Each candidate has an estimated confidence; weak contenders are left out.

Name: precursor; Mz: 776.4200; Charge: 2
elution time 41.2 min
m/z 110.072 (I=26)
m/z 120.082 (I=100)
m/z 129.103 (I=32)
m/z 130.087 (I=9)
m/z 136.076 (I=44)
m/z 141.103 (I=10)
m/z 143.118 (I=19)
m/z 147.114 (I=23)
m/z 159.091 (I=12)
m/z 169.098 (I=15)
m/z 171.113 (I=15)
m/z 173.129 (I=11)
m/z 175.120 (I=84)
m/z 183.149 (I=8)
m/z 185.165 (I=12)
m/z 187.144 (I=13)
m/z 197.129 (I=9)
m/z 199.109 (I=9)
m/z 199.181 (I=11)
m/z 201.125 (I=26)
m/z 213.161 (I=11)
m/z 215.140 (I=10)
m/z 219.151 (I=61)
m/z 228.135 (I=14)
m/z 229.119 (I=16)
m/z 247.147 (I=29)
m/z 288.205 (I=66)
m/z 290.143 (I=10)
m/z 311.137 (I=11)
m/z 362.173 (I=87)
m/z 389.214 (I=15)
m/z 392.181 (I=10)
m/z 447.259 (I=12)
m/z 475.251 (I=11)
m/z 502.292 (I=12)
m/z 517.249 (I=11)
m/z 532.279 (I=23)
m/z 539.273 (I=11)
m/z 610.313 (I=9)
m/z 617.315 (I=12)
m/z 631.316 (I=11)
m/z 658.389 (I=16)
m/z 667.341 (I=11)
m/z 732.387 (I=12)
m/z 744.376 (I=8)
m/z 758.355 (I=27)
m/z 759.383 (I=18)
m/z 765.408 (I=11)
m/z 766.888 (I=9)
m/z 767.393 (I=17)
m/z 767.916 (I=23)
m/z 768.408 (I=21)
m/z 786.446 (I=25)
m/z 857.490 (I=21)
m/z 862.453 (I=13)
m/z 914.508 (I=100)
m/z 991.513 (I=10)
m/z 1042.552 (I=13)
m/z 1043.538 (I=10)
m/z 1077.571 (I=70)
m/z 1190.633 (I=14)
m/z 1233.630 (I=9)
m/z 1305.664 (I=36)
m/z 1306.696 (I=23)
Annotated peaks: y1 +R = 175.12, y2 +D = 290.14, y3 +V = 389.21, y4 +I = 502.29, y5 +K[Formyl] = 658.39, y6 +Q = 786.45, y7 +A = 857.49, y8 +G = 914.51, y9 +Y = 1077.57, y10 +L = 1190.63, y11 +D = 1305.66, b2 +FV = 247.15, b3 +D = 362.17, b4 +L = 475.25, b9-NH3 2+ = 517.25, a2 = 219.15, a4 = 447.26, prec-H2O 2+ = 767.39, internal IV-CO = 185.17, internal DL-CO = 201.13, internal IV = 213.16, internal DL = 229.12, internal DLY = 392.18, imm(F) = 120.08, imm(Y) = 136.08
Peptide matches:
#1 FVDLYGAQK[Formyl]IVDR: fairly high
Calculated monoisotopic mass: 1550.8093 Da
Precursor error: +10.4 ppm
Explained intensity: 58%
Bonds covered: 11 of 12
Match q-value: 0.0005
Measured neutral mass: 1550.825 Da
Order not fixed by the main ion series: F1-V2

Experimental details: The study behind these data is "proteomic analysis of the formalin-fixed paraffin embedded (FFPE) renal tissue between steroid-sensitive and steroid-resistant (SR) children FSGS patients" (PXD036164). The sample material stems from Homo sapiens. Conditions of this sample: material: kidney biopsy, formalin-fixed paraffin-embedded; clinical group: focal segmental glomerulosclerosis (children). The enzyme used for digestion was trypsin. MS instrument: Q Exactive HF | fragmentation: HCD.